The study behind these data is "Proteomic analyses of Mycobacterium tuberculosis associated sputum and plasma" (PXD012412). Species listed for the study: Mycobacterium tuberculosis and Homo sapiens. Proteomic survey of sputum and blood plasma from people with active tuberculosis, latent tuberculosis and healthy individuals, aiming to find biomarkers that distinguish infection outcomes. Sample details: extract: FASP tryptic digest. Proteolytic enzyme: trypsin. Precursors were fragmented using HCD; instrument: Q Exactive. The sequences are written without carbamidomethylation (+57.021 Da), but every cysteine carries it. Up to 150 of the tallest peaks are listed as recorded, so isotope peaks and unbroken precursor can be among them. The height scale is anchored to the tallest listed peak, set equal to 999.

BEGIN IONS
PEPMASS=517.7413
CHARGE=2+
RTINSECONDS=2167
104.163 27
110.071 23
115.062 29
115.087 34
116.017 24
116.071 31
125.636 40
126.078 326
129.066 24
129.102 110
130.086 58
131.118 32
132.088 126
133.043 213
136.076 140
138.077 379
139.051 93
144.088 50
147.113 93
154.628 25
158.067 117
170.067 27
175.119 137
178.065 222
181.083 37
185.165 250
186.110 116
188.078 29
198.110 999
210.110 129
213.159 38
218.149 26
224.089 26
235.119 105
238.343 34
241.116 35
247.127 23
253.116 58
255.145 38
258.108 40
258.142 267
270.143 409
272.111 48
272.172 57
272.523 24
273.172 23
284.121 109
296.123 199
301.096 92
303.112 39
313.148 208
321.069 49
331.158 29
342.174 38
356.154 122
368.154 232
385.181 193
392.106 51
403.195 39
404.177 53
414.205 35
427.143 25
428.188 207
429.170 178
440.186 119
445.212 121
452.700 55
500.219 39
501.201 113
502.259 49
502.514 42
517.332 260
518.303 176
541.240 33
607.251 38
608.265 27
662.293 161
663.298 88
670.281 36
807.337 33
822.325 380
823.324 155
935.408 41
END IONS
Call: VLCCETPR
Assignment confidence: fairly high, 90%
Modified residues: only the fixed ones
Molecular formula: C41H71N13O14S2
Explained intensity: 18%
Backbone bonds with an ion: 6 of 7
Order not fixed by the main ion series: E5-T6
Assignments:
* 175.119 = y1
* 272.172 = y2
* 502.259 = y4
* 662.293 = y5
* 822.325 = y6
* 935.408 = y7
* 213.159 = b2
* 255.145 = y2-17
* 185.165 = a2
* 133.043 = immonium C(cam)
* 663.298 = y5 M+1
* 823.324 = y6 M+1